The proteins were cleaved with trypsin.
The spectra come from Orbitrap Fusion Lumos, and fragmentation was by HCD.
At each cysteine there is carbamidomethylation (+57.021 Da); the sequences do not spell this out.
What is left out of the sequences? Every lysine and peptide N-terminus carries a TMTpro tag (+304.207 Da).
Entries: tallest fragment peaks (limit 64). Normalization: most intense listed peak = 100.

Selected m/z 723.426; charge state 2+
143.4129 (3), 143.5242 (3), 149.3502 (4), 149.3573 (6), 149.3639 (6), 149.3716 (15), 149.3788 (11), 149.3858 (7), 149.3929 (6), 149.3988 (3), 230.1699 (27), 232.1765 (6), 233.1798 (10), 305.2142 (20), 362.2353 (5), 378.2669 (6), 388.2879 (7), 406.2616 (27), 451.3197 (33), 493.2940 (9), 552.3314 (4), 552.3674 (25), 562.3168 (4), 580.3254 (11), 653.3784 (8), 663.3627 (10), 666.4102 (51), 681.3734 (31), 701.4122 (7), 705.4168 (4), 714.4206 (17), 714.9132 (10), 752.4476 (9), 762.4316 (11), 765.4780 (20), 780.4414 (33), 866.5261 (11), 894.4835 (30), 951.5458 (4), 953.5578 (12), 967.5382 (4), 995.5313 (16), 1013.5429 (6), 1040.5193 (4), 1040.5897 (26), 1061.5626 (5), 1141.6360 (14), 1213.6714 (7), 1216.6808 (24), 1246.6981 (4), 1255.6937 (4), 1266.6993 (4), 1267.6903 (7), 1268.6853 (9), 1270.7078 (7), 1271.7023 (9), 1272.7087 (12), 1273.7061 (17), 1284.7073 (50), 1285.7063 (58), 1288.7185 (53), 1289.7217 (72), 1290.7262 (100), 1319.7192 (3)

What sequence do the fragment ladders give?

The neutral mass calculated from the precursor m/z 723.426 and charge 2+ is 1444.837 Da.

y ladder, read from the C-terminal end, beginning with water plus a proton (19.018):
y1 451.3197: +432.3019 = K(+304.21)
y2 552.3674: +101.0477 = T
y3 666.4102: +114.0428 = N
y4 765.4780: +99.0678 = V
y5 866.5261: +101.0481 = T
y6 953.5578: +87.0317 = S
y7 1040.5897: +87.0319 = S
Final y -> MH+: 405.26 = T with the terminal +304.21

b fragments, read from the N-terminus, starting with one proton (1.007):
b1 406.2616: +405.2543 = T with the terminal +304.21
b2 493.2940: +87.0324 = S
b3 580.3254: +87.0314 = S
b4 681.3734: +101.0480 = T
b5 780.4414: +99.0680 = V
b6 894.4835: +114.0421 = N
b7 995.5313: +101.0478 = T
The last b ion falls 432.30 short of MH+ minus water, which corresponds to K(+304.21)

The peptide TSSTVNTK is the match, with a theoretical mass of 1444.838 Da.

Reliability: 99%
Peak labels: [(451.3197, "y1"), (552.3674, "y2"), (666.4102, "y3"), (765.4780, "y4"), (866.5261, "y5"), (953.5578, "y6"), (1040.5897, "y7"), (406.2616, "b1"), (493.2940, "b2"), (580.3254, "b3"), (681.3734, "b4"), (780.4414, "b5"), (894.4835, "b6"), (995.5313, "b7"), (562.3168, "b3-H2O"), (663.3627, "b4-H2O"), (762.4316, "b5-H2O"), (378.2669, "a1"), (552.3314, "a3"), (653.3784, "a4"), (752.4476, "a5"), (967.5382, "a7"), (714.4206, "prec-H2O++"), (714.9132, "prec-NH3++"), (305.2142, "whole tag")]